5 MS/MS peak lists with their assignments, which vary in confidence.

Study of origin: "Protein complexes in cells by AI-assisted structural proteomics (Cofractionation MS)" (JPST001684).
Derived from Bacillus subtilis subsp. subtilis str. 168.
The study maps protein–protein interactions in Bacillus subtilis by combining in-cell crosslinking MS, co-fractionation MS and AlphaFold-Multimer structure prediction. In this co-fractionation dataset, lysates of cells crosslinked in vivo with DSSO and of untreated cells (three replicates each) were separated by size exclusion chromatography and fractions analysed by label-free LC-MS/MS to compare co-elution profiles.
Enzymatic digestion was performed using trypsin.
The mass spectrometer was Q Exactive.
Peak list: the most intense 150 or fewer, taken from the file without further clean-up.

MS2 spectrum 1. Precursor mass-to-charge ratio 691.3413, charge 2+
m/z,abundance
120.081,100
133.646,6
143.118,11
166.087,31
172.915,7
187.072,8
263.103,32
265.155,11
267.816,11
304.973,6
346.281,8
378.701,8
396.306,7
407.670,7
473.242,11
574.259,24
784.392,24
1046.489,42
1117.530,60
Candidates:
  DTSRNPLFDAVF, 0.90
Precursor error: +0.5 ppm
Neutral mass: 1380.668 Da
Fragment assignments: 166.087: y1, 265.155: y2, 574.259: b5, 784.392: b7, 1046.489: b9, 1117.530: b10, 187.072: DA internal, 263.103: FD internal, 473.242: PLFD internal, 120.081: imm(F)

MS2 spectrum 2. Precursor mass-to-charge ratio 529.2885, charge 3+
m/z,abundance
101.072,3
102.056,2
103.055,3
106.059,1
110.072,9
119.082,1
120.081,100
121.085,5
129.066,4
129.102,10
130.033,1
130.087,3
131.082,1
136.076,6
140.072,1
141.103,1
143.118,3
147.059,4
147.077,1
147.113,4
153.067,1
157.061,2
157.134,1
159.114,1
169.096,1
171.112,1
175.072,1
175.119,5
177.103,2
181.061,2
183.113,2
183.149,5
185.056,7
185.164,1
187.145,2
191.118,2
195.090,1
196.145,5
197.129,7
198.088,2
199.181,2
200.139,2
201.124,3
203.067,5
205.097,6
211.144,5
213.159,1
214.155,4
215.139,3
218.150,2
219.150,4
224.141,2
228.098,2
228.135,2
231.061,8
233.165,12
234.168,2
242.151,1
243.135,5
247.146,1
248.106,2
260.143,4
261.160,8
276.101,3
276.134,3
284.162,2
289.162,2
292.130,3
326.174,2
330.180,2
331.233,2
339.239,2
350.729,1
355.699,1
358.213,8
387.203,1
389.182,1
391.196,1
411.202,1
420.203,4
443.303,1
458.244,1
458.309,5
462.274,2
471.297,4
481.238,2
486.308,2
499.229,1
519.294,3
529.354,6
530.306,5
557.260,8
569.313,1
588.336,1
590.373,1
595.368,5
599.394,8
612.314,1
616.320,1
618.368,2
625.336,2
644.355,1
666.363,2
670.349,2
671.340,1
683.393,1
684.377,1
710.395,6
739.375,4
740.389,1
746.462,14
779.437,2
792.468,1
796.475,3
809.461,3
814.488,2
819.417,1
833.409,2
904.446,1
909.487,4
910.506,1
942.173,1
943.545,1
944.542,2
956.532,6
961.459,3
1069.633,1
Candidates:
  QLTC[+71.0371]IFVDHGLLR, 0.85
Neutral mass: 1584.844 Da
Fragment assignments: 175.119: y1, 458.309: y4, 595.368: y5, 710.395: y6, 355.699: y6^2, 809.461: y7, 956.532: y8, 242.151: b2, 224.141: b2-H2O, 326.174: b3-NH3, 499.229: b4-H2O, 612.314: b5-H2O, 101.072: a1, 214.155: a2, 110.072: imm(H), 120.081: imm(F), 121.085: imm(F) iso1

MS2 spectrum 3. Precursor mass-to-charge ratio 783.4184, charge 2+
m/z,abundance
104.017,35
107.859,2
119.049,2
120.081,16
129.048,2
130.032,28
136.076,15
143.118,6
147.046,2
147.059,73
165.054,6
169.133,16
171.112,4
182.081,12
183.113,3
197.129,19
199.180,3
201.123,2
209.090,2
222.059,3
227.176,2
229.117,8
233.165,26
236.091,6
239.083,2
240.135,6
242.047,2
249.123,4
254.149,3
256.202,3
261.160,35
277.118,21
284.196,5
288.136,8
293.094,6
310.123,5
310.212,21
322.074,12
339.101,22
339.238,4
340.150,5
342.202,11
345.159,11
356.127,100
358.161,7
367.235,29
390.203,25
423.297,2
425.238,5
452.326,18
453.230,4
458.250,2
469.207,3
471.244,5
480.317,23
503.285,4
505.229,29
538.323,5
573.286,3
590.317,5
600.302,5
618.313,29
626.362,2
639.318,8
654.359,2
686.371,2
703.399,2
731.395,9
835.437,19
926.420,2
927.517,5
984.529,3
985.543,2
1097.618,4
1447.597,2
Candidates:
  IFELDIPVLGIC[+71.0371]Y, 0.90
Neutral mass: 1564.822 Da
Fragment assignments: 182.081: y1, 356.127: y2, 469.207: y3, 639.318: y5, 835.437: y7, 261.160: b2, 390.203: b3, 503.285: b4, 618.313: b5, 731.395: b6, 927.517: b8, 1097.618: b10, 600.302: b5-H2O, 233.165: a2, 590.317: a5, 703.399: a6, 284.196: LGI internal, 310.212: IPV internal, 340.150: ELD-H2O internal, 342.202: LDI internal, 345.159: GIC[+71.0371] internal, 358.161: ELD internal, 367.235: PVLG internal, 423.297: IPVL internal, 425.238: DIPV internal, 471.244: ELDI internal, 480.317: PVLGI internal, 505.229: FELD internal, 654.359: PVLGIC[+71.0371] internal, 120.081: imm(F), 136.076: imm(Y)

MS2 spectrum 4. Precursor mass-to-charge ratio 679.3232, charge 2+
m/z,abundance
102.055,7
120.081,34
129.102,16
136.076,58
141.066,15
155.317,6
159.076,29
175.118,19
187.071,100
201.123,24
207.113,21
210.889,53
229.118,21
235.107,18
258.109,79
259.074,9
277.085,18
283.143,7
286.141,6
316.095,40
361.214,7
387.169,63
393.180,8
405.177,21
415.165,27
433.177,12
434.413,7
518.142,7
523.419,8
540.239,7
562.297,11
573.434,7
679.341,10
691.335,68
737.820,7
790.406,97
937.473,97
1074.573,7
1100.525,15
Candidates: unknown
Neutral mass: 1356.632 Da

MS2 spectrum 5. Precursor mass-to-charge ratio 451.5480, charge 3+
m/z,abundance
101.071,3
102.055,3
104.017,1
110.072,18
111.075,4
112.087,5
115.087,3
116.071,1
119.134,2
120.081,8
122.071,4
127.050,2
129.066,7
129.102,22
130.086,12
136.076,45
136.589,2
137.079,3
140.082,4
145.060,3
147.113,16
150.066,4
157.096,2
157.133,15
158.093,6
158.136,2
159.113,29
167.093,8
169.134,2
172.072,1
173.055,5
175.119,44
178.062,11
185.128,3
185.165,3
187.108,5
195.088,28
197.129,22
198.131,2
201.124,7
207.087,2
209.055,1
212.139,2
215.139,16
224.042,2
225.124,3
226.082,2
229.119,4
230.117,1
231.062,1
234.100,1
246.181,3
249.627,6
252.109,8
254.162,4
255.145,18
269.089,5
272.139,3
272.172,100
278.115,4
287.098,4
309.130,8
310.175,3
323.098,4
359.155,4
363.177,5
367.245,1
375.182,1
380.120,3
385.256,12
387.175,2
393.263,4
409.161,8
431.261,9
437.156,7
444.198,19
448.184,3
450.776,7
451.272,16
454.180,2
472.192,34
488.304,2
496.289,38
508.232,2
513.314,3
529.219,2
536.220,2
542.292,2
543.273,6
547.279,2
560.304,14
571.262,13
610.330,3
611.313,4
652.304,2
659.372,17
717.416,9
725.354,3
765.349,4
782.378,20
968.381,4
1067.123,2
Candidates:
  GHGGYVGD(-18.01)DQIPR, 0.55
  GHGGYVGDD(-18.01)QIPR, 0.35
Too few site-determining ions to place the modification firmly.
Neutral mass: 1351.622 Da
Fragment assignments (first sequence): 175.119: y1, 272.172: y2, 136.589: y2^2, 385.256: y3, 513.314: y4, 725.354: y6, 782.378: y7, 195.088: b2, 252.109: b3, 309.130: b4, 472.192: b5, 571.262: b6, 968.381: b10, 158.093: y1-NH3, 254.162: y2-H2O, 255.145: y2-NH3, 367.245: y3-H2O, 496.289: y4-NH3, 610.330: y5-H2O, 611.313: y5-NH3, 765.349: y7-NH3, 234.100: b3-H2O, 454.180: b5-H2O, 167.093: a2, 444.198: a5, 129.102: VG-CO internal, 157.096: VG internal, 278.115: GGY internal, 101.071: imm(Q), 110.072: imm(H), 112.087: imm(R-NH3), 136.076: imm(Y), 111.075: imm(H) iso1, 137.079: imm(Y) iso1